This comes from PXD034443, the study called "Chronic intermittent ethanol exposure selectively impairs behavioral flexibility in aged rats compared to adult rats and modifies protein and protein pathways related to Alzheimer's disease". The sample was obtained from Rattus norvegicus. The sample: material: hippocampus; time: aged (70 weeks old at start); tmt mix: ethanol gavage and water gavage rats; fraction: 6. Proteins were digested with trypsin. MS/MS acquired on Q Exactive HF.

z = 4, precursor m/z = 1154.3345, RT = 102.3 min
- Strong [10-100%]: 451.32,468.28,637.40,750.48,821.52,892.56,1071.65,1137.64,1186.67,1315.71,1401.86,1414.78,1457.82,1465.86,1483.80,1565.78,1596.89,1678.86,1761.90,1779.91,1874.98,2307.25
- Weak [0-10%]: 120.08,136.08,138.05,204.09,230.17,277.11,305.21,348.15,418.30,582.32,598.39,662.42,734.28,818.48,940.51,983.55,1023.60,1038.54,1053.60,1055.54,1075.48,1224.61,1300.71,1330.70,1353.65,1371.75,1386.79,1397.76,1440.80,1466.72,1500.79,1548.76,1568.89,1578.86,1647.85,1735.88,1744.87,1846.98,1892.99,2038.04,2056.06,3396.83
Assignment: [TMTpro]-YNGK[TMTpro]DEVC[Trioxidation]LTLYGDGAANQGQIFEAYNMAALWK[TMTpro] (prob. 90%)
PTMs: a TMTpro tag on the N-terminus, a TMTpro tag on K4, trioxidation on C8 and a TMTpro tag on K33
Molecular formula: C187[13C]21H316N44[15N]6O63S2
Mass error: +1.3 ppm
Share of listed intensity explained: 58%
Cleavages seen: 22 of 32
Protein: Pyruvate dehydrogenase E1 component subunit alpha, somatic form, mitochondrial (Pdha1, P26284)
Species: Rattus norvegicus
Measured neutral mass: 4613.309 Da
Residues the ladder does not order: G3-K4, G13-I22
Fragment matches:
120.08	imm. F
136.08	imm. Y
305.21	whole tag
451.32	y_1
468.28	b_1
582.32	b_2
637.40	y_2
750.48	y_3
821.52	y_4
892.56	y_5
1023.60	y_6
1071.65	b_4
1137.64	y_7
1186.67	b_5
1300.71	y_8
1315.71	b_6
1371.75	y_9
1386.79	a_7
1397.76	b_7-17
1414.78	b_7
1500.79	y_10
1548.76	b_8-17
1565.78	b_8
1647.85	y_11
1678.86	b_9
1761.90	b_10-18
1779.91	b_10
1874.98	b_11-18
1892.99	b_11
2038.04	b_12-18
2056.06	b_12